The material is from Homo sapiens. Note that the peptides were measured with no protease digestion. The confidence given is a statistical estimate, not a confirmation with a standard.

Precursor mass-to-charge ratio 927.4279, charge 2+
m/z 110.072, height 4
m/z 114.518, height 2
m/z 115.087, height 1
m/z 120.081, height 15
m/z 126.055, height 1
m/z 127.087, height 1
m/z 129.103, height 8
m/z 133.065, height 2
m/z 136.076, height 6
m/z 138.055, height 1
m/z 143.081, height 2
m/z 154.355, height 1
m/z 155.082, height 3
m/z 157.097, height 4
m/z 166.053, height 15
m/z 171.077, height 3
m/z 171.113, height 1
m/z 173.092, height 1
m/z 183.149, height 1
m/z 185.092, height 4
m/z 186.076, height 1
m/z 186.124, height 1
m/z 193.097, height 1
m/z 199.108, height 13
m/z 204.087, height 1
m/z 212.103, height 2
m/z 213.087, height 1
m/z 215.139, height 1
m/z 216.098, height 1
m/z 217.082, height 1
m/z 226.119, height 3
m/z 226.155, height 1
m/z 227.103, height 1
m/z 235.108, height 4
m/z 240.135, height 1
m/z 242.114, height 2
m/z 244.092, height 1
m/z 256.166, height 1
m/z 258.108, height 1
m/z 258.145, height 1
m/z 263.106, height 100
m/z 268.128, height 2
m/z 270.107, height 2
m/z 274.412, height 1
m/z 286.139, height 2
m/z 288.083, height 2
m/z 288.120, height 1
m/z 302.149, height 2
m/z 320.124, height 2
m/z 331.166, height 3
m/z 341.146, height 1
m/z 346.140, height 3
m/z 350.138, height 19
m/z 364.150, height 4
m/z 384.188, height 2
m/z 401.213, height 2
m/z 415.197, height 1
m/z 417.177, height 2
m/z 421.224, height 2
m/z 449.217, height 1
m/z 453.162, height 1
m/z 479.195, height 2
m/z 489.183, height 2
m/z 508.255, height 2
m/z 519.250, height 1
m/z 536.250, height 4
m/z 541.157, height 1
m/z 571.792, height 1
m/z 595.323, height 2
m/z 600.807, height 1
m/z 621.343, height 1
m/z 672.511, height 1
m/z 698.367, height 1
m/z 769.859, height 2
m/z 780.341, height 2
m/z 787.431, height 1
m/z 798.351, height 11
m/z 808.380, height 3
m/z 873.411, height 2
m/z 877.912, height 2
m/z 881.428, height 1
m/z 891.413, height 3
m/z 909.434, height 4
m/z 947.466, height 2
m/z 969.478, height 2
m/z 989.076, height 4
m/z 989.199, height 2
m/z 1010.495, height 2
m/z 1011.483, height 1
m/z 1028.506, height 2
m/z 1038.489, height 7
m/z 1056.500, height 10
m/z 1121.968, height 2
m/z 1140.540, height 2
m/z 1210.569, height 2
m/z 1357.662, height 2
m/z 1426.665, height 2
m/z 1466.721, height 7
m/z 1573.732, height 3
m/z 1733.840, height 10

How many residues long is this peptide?
Its length is 17 residues.

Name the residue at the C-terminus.
Methionine, written M.

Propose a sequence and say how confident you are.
{"FDTASTGKTFPGFFSPM[+15.9949]": "99%"}

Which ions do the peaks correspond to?
y1 166.053
y3 350.138
y7 798.351
b2 263.106
b3 364.150
b8 808.380
b9 909.434
b10 1056.500
b12 1210.569
y2-CH4SO 199.108
y3-CH4SO 286.139
y4-H2O 479.195
y7-H2O 780.341
b3-H2O 346.140
b4-H2O 417.177
b9-H2O 891.413
b10-H2O 1038.489
b15-H2O 1573.732
a2 235.108
a10 1028.506
internal-PG-CO 127.087
internal-PG 155.082
internal-SP-CO 157.097
internal-TA 173.092
internal-SP 185.092
internal-GK 186.124
internal-DT 217.082
internal-DTA-H2O 270.107
internal-DTA 288.120
internal-FPG 302.149
internal-FPGF 449.217
internal-PGFFS 536.250
imm(F) 120.081